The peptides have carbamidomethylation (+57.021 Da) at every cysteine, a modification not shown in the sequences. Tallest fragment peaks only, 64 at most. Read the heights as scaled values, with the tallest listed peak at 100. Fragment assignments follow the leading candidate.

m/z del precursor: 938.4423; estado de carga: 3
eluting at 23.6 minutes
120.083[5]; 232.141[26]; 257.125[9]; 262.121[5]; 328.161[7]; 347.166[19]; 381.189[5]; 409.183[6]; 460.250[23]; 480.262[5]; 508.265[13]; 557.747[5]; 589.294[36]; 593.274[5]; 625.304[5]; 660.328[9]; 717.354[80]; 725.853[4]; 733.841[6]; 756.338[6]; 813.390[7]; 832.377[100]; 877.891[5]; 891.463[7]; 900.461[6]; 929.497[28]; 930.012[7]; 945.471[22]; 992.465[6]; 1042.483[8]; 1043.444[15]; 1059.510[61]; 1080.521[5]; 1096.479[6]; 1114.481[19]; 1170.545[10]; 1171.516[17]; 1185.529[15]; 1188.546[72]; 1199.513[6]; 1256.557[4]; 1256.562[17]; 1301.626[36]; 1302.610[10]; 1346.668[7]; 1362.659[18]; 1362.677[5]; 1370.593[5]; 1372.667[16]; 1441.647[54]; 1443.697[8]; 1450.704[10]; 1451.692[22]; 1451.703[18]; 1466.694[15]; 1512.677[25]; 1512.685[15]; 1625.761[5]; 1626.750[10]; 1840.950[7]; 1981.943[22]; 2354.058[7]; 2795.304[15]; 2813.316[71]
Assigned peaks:
232.141  y2 +GR
347.166  y3 +D
460.250  y4 +L
589.294  y5 +E
660.328  y6 +A
717.354  y7 +G
832.377  y8 +D
945.471  y9 +L
1059.510  y10 +N
1188.546  y11 +E
1301.626  y12 +I
1372.667  y13 +A
1443.697  y14 +A
262.121  b3 +GFG
409.183  b4 +F
508.265  b5 +V
756.338  b7 +TM[+15.9949]
1043.444  b10 +ESA
1114.481  b11 +A
1185.529  b12 +A
1256.562  b13 +A
1370.593  b14 +N
1441.647  b15 +A
1512.677  b16 +A
1625.761  b17 +I
1981.943  b20 +ENL
2354.058  b24
1042.483  y10-NH3
1170.545  y11-H2O
1171.516  y11-NH3
1096.479  b11-H2O
381.189  a4
480.262  a5
2813.316  prec
257.125  int(AAN)
328.161  int(AAAN)
120.083  imm. F
Interpretation: GFGFVTM[+15.9949]ESAAAANAAIENLDGAELDGR
Match confidence: high
Chemical formula: C119H185N33O44S
Precursor error: +2.7 ppm
Intensity explained: 77%
Cleavages seen: 21 of 27
Order taken from the database: G1-G3, T6-M7, E8-A10, G27-R28

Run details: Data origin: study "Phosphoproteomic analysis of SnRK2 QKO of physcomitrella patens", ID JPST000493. The study looks for phosphoproteins that act downstream of SnRK2 protein kinases in abscisic acid (ABA) signalling in the moss Physcomitrella patens. Phosphoproteomes of a SnRK2 quadruple knockout mutant were measured by label-free LC-MS/MS, presumably alongside wild type. The sample: organism: Physcomitrella patens. Protease used: trypsin. Mass spectrometer: TripleTOF 5600.